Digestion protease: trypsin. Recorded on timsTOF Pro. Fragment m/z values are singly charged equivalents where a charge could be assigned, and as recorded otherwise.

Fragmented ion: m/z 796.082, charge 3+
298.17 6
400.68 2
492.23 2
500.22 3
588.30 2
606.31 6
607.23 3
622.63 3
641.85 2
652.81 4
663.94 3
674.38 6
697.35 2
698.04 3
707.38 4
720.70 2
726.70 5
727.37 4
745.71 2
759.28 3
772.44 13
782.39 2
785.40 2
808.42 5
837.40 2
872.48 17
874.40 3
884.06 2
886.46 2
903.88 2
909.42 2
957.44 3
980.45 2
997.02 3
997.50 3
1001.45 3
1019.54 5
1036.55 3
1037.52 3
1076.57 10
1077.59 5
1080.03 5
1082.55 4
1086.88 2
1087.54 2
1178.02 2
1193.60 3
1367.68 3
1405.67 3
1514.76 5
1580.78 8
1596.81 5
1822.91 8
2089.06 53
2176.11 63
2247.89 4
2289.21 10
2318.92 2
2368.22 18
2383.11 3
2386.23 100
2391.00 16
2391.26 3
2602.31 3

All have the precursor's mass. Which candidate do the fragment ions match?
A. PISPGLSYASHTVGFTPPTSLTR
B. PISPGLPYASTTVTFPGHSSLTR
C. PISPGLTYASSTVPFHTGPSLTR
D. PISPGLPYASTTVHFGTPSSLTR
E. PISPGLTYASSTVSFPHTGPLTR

It is A, PISPGLSYASHTVGFTPPTSLTR.

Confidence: 0.99
Matched peaks: 298.17 b3; 606.31 b12^2+; 674.38 y6; 707.38 y13^2+; 808.42 b16^2+; 872.48 y8; 886.46 b9; 1019.54 y9; 1076.57 y10; 1080.03 y21-NH3^2+; 1193.60 b12-H2O; 1367.68 b14; 1514.76 b15; 2089.06 y20; 2176.11 y21; 2289.21 y22; 2386.23 parent